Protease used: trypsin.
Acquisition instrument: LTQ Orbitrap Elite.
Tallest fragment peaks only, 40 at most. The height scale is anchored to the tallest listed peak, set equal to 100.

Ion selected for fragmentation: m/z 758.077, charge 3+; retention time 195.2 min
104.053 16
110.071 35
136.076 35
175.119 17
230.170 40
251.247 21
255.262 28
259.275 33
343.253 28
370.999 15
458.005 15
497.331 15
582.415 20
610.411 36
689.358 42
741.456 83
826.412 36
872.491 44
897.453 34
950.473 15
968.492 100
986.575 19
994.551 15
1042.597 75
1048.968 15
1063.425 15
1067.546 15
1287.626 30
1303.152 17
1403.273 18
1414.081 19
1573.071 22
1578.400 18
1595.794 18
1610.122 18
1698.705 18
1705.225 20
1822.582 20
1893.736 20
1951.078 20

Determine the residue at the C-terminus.
R, arginine.

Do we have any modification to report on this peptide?
Yes, list a TMT 6/10/11-plex tag on the N-terminus.

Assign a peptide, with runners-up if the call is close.
[+229.1629]-LPGIMMLGYVAAHSENLAR [99%]

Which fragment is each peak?
104.053 immonium M | 110.071 immonium H | 136.076 immonium Y | 175.119 y1 | 230.170 intact tag | 343.253 b1 | 497.331 b3 | 582.415 a4 | 610.411 b4 | 689.358 y6 | 741.456 b5 | 826.412 y7 | 872.491 b6 | 897.453 y8 | 950.473 y9-H2O | 968.492 y9 | 1042.597 b8 | 1067.546 y10 | 1287.626 y12

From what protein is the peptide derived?
Sperm-associated antigen 6 (MGAL_10B072896, A0A8B6GL71), residues 311 to 329.

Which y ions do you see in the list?
y1, y6, y7, y8, y9, y10 and y12.

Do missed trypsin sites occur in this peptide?
Zero missed sites.

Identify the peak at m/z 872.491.
m/z 872.491 corresponds to b6, i.e. the first 6 residues (LPGIMM), charge 1+.